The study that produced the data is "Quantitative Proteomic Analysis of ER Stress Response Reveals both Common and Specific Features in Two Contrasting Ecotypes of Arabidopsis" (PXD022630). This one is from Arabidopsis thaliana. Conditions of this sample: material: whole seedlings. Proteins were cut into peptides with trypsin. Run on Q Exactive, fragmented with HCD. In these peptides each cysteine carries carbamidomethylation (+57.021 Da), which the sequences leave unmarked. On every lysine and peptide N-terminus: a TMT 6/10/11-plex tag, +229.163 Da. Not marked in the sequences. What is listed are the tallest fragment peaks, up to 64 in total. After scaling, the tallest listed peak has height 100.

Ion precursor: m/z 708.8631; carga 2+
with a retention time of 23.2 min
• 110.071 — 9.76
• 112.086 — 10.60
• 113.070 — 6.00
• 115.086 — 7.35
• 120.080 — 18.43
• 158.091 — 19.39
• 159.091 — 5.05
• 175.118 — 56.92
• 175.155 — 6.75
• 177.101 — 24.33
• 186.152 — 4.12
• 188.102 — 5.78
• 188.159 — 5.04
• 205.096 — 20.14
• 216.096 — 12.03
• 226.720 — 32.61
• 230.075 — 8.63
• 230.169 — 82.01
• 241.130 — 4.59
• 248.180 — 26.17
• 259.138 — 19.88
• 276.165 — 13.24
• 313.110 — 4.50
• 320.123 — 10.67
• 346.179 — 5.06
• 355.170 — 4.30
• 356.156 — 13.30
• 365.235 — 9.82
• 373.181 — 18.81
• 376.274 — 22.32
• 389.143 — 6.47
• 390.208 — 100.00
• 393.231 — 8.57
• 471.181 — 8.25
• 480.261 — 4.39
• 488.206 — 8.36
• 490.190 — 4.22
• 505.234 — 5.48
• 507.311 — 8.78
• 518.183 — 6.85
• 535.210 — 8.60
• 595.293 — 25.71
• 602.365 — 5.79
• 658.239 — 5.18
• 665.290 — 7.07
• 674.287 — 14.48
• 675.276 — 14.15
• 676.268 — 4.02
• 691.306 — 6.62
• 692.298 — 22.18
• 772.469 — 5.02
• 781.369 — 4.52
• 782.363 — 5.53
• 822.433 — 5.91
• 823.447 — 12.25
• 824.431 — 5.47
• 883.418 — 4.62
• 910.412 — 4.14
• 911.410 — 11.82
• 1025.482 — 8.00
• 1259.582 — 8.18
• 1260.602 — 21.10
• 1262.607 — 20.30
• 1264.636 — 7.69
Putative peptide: YSDWEMK (highly likely)
Modified residues: only the fixed ones | Molecular formula: C59[13C]8H99N11[15N]2O18S | Calculated monoisotopic mass: 1415.7161 Da | Error: -3.1 ppm | Backbone bonds with an ion: 6 of 6 | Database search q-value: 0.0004
Fragment annotation: {"159.091": "W immonium", "230.169": "intact tag", "365.235": "a1", "376.274": "y1", "393.231": "b1", "480.261": "b2", "507.311": "y2", "595.293": "b3", "781.369": "b4", "822.433": "y4", "910.412": "b5"}